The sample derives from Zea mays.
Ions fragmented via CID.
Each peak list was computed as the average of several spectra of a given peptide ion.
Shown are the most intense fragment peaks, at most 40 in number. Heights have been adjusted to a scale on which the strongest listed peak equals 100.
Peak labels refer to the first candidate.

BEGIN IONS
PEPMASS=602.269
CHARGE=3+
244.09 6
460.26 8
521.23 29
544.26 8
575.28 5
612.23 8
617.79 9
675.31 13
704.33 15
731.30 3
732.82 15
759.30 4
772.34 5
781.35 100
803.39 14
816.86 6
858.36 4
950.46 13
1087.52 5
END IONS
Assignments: 781.35 is y12++ | 521.23 is y12+++ | 732.82 is y11++ | 704.33 is y5 | 803.39 is y6 | 950.46 is y7 | 675.31 is y10++ | 617.79 is y9++ | 612.23 is int(PDN(deam)FH) | 544.26 is y8++ | 460.26 is y3 | 816.86 is y13++ | 244.09 is b3 | 1087.52 is y8 | 772.34 is y12-H2O++ | 575.28 is y4 | 759.30 is int(PDN(deam)FHF)
Call: DGAPDN(deam)FHFVEDWVR (very strong, 99%)
PTMs: deamidation on N6; Elemental formula: C82H109N21O26; Matched intensity: 98%; Cleavages seen: 11 of 14; Order not fixed by the main ion series: D1-G2, W13-R15